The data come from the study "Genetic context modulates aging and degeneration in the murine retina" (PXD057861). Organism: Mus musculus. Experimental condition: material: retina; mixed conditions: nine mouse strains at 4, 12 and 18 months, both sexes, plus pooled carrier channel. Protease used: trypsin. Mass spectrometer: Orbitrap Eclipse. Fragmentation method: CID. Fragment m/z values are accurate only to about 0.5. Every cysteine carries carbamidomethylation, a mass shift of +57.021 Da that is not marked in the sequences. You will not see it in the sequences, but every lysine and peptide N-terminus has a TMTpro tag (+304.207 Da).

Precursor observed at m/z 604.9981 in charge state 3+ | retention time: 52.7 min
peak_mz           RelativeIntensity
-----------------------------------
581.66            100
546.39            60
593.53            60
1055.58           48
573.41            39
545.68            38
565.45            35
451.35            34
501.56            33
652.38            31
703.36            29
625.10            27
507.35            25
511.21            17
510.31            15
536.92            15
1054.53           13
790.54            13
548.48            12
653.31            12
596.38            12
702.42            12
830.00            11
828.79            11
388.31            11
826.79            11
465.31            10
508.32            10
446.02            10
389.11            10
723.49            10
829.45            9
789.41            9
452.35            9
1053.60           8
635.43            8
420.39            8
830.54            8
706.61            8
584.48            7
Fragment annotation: y1 +K = 451.35; y2 +N = 565.45; y3 +S = 652.38; y4 +A = 723.49; b1 +C = 465.31; b4 +PLN = 789.41; b5²⁺ +T = 446.02; b6²⁺ +E = 510.31; b7²⁺ +A = 545.68; b8²⁺ +A = 581.66; b9²⁺ +S = 625.10; y3-NH3 = 635.43; y4-NH3 = 706.61; b6-H2O²⁺ = 501.56; b7-H2O²⁺ = 536.92; y1+i = 452.35; y3+i = 653.31
Candidates:
1. CPLNTEAASNK - high
Modified residues: only the fixed ones
Calculated mass: 1811.9697 Da
From protein: AP-1 complex subunit beta-1 (Ap1b1, O35643)
Taxon: Mus musculus
Specificity: one end was not made by the enzyme
Stretches of unproven order: P2-N4